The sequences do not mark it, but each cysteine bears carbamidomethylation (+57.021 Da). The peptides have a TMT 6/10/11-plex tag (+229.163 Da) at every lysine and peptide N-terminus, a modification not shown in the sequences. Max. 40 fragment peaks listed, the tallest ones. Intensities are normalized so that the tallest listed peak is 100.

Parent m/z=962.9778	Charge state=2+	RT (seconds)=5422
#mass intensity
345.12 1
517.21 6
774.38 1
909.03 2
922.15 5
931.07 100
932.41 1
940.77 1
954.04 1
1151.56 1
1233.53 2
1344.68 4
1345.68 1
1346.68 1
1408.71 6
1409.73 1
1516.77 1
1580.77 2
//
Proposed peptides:
  DGDGSITTQELGTVM[+15.9949]R [90%]
Formula: C75[13C]4H134N21[15N]O31S
Monoisotopic mass: 1923.9411 Da
Explained intensity: 16%
Bonds covered: 5 of 15
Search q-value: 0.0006
From protein: Calmodulin-like protein 3 (Calml3, Q9D6P8)
Organism: Mus musculus
Matched peaks:
  1151.56 y10
  1408.71 y13
  1580.77 y15
  517.21 b3
  774.38 b6
  1233.53 b10
  1346.68 b11
  932.41 y8-NH3
  1409.73 y13 M+1

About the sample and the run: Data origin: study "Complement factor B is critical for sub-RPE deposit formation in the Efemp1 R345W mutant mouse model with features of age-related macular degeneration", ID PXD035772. This sample is of Mus musculus origin. Protease for the digest: trypsin. The peptide ions were fragmented by CID; the mass spectrometer was Orbitrap Fusion Lumos. Fragment m/z values are accurate only to about 0.5.